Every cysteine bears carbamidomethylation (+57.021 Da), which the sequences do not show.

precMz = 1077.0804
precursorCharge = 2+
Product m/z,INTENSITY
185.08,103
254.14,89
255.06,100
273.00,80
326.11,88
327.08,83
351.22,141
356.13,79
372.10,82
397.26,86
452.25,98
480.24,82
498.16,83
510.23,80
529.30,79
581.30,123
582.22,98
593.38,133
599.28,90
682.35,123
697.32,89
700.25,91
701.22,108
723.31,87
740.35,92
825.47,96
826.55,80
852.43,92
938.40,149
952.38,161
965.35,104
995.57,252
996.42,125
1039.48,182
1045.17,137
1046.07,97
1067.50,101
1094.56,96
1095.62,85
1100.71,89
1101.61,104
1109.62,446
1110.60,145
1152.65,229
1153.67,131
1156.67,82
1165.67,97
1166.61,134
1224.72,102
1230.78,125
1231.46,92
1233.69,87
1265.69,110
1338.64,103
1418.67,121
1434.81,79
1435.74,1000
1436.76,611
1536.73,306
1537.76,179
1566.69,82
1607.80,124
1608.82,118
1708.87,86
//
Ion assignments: 254.14: y2 +VK[Label:13C(6)15N(2)] | 351.22: y3 +P | 452.25: y4 +T | 697.32: y7 +SSA | 825.47: y8 +Q | 938.40: y9 +I | 1039.48: y10 +T | 1152.65: y11 +L | 1338.64: y13 +SV | 1435.74: y14 +P | 1536.73: y15 +T | 1607.80: y16 +A | 1708.87: y17 +T | 273.00: b3 +ANS | 1233.69: y12-H2O | 1418.67: y14-NH3 | 255.06: b3-H2O | 326.11: b4-H2O | 529.30: b6-NH3 | 599.28: b7-H2O | 700.25: b8-H2O | 701.22: b8-NH3 | 1153.67: y11 isotope | 1436.76: y14 isotope | 1537.76: y15 isotope | 1608.82: y16 isotope
Call: ANSATTATPSVLTIQSSATPVK[Label:13C(6)15N(2)] (99%)
Modifications: a heavy SILAC label on K22 | Molecular formula: C85[13C]6H157N23[15N]2O34 | Bond coverage: 14 of 21 | Organism: Homo sapiens | Precursor neutral mass: 2152.146 Da

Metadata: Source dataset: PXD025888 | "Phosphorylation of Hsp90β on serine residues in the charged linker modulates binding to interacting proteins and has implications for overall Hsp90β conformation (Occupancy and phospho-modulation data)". Organism: Homo sapiens. Mass spectrometer used: Orbitrap Fusion. Fragment masses are of low resolution, good to about 0.5 m/z.